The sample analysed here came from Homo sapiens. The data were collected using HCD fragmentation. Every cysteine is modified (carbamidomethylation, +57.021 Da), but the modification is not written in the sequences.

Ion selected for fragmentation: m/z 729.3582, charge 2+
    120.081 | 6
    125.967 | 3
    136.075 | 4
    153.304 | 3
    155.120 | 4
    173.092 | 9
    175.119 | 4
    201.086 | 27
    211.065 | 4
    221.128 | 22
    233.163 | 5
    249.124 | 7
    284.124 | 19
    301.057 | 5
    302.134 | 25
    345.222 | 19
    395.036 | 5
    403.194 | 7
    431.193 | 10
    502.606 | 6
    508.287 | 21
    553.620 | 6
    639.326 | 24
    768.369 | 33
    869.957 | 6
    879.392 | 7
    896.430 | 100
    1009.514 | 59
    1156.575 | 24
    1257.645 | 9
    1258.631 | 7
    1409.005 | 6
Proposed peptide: AETFLQEMYGLR - confident
Elemental formula: C65H100N16O20S; Calculated monoisotopic mass: 1456.7021 Da; Precursor mass error: -0.1 ppm; Backbone bonds with an ion: 9 of 11; Observed mass: 1456.702 Da; Order taken from the database: A1-E2, G10-L11
Peak annotations: {"y_7": 896.430, "y_8": 1009.514, "y_6": 768.369, "b_2": 201.086, "b_3": 302.134, "y_5": 639.326, "y_9": 1156.575, "int TF-CO": 221.128, "y_4": 508.287, "b_3-H2O": 284.124, "y_3": 345.222, "b_4-H2O": 431.193, "a_2": 173.092, "int TF": 249.124, "y_7-NH3": 879.392, "immonium F": 120.081, "y_1": 175.119, "immonium Y": 136.075}